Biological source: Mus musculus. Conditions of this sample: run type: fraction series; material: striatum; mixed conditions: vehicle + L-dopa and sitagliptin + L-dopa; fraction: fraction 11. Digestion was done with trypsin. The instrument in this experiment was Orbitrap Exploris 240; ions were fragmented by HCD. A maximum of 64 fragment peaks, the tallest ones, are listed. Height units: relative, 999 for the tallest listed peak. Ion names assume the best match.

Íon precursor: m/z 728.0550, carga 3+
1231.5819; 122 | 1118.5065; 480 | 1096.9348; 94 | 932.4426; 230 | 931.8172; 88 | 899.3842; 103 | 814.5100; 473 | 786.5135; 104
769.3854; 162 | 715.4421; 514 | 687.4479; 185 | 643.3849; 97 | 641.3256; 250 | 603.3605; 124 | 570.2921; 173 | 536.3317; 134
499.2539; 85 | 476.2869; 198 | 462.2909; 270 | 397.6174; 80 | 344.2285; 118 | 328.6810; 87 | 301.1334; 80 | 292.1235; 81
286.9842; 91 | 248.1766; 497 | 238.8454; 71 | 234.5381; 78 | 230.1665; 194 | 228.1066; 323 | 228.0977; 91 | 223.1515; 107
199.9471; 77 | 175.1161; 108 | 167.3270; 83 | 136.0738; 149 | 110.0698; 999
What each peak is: 175.12: y_1 +R; 499.25: y_5; 570.29: y_6 +A; 641.33: y_7 +A; 769.39: y_8 +Q; 932.44: y_9 +Y; 1118.51: y_11 +GE; 1231.58: y_12 +L; 715.44: b_5; 814.51: b_6 +V; 476.29: b_7^2 +H; 687.45: a_5; 786.51: a_6; 292.12: int. YQ; 110.07: imm. H; 136.07: imm. Y; 230.17: cleaved tag
Candidate: [TMT6plex]-LASTLVHLGEYQAAVD[Dehydrated]GAR
Assignment confidence: 85%
Other candidates: -
PTMs: a TMT 6/10/11-plex tag on the N-terminus and dehydration on D16; Formula: C94[13C]4H157N26[15N]O29; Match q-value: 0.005; Measured neutral mass: 2181.143 Da; Stretches of unproven order: L1-L5, G9-E10, V15-A18